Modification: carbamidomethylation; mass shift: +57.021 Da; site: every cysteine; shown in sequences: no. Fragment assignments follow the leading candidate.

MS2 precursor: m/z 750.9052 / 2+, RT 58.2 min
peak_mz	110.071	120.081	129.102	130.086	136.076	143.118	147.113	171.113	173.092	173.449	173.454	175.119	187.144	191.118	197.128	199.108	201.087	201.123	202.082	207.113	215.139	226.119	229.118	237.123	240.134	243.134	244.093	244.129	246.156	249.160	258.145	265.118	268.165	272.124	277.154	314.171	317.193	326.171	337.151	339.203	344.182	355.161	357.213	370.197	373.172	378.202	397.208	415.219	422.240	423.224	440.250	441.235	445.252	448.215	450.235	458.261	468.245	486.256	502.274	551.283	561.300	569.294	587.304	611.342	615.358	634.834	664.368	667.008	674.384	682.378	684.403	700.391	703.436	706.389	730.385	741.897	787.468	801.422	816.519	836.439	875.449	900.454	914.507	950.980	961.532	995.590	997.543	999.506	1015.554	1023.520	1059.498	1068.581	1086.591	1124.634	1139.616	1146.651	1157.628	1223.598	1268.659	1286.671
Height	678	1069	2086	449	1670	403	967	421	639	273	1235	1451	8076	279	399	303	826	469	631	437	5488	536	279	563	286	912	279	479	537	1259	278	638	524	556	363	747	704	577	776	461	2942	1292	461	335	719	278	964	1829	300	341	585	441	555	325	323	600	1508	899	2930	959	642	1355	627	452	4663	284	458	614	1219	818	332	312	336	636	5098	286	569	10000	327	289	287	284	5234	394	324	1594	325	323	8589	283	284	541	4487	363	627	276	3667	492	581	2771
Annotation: 175.119 is y1 +R | 246.156 is y2 +A | 317.193 is y3 +A | 445.252 is y4 +Q | 502.274 is y5 +G | 615.358 is y6 +L | 730.385 is y7 +D | 801.422 is y8 +A | 914.507 is y9 +L | 1015.554 is y10 +T | 1086.591 is y11 +A | 1157.628 is y12 +A | 1286.671 is y13 +E | 215.139 is b2 +TL | 344.182 is b3 +E | 415.219 is b4 +A | 486.256 is b5 +A | 587.304 is b6 +T | 700.391 is b7 +L | 997.543 is y10-H2O | 1068.581 is y11-H2O | 1139.616 is y12-H2O | 1268.659 is y13-H2O | 634.834 is y13-H2O^2 | 197.128 is b2-H2O | 326.171 is b3-H2O | 397.208 is b4-H2O | 468.245 is b5-H2O | 569.294 is b6-H2O | 682.378 is b7-H2O | 187.144 is a2 | 458.261 is a5 | 741.897 is p-H2O^2 | 143.118 is LG-CO internal | 171.113 is LG internal | 173.092 is AT internal | 201.087 is EA internal | 201.123 is DL-CO internal | 226.119 is AAT-H2O internal | 229.118 is DL internal | 243.134 is LE internal | 244.129 is AAT internal | 272.124 is EAA internal | 314.171 is LEA internal | 357.213 is AATL internal | 373.172 is EAAT internal
Sequences that fit:
* TLEAATLADLGQAAR [99%]
Modifications: none; Theoretical neutral mass: 1499.7944 Da; Mass error: +1.0 ppm; Explained intensity: 73%; Bonds covered: 13 of 14; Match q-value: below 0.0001; Neutral mass: 1499.796 Da; Stretches of unproven order: T1-L2

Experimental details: Organisms in this study: Sulfurospirillum multivorans and Sulfurospirillum cavolei NBRC 109482. Conditions of this sample: material: cells; extract: crude extract, short SDS gel cleanup. Digested with trypsin. Setup: Orbitrap Fusion, HCD.